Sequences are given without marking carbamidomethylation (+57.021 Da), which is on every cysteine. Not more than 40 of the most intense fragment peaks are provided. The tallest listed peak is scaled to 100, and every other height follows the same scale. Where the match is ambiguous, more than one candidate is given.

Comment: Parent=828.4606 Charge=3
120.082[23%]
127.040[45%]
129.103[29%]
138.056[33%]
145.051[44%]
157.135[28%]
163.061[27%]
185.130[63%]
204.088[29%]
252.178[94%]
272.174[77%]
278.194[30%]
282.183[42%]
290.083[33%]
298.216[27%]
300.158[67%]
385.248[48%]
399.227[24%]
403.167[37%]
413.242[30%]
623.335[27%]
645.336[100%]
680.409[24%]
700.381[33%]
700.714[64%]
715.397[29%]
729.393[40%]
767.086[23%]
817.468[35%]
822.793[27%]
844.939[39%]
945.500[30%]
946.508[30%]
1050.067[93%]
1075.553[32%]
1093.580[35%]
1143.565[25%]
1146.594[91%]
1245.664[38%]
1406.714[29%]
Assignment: LALSPLSLGKENLAESSKPTAGGSR
Probability correct: 0.60
Peak labels: y7+ 645.336, y21++ 1050.067, b2+ 185.130, b4+ 385.248, y22+++ 729.393, y17++ 844.939, y22++ 1093.580, a2+ 157.135, b3+ 298.216, parent-NH3+++ 822.793, y23+++ 767.086

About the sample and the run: The sample derives from Homo sapiens. Sample details: extract: whole proteome; method: triplex SILAC (light/medium/heavy), basic reversed-phase fractionation, Q Exactive; silac mix: light DMSO, medium lenalidomide 1 uM, heavy lenalidomide 10 uM; fraction: 19. Digestion: trypsin. How were the ions fragmented? By HCD.